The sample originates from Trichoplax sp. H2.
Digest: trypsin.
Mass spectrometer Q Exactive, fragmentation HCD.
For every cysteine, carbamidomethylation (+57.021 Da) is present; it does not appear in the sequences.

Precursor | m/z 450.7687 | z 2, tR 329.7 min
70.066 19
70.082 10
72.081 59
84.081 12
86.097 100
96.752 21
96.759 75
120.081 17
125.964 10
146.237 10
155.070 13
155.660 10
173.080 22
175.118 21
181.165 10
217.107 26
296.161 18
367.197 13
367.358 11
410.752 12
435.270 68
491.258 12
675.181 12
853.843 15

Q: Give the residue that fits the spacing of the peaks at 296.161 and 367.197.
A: A residue mass of 71.037, that of alanine (A), matches the observed gap of 71.036.

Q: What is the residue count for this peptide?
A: 8 residues.

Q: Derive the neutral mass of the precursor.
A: Neutral mass = 2 × (m/z − 1.00728) = 899.523 Da.

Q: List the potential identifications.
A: [Gln->pyro-Glu]-QLAAVLFR
Confidence: 99%

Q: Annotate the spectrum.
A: 175.12 y1+; 435.27 y3+; 296.16 b3+; 367.20 b4+; 72.08 imm V; 86.10 imm L/I; 120.08 imm F

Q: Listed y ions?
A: y1 and y3.

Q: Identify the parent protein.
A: TOG domain-containing protein (TRIADDRAFT_51271, B3RI53, Trichoplax adhaerens), residues 55 to 62.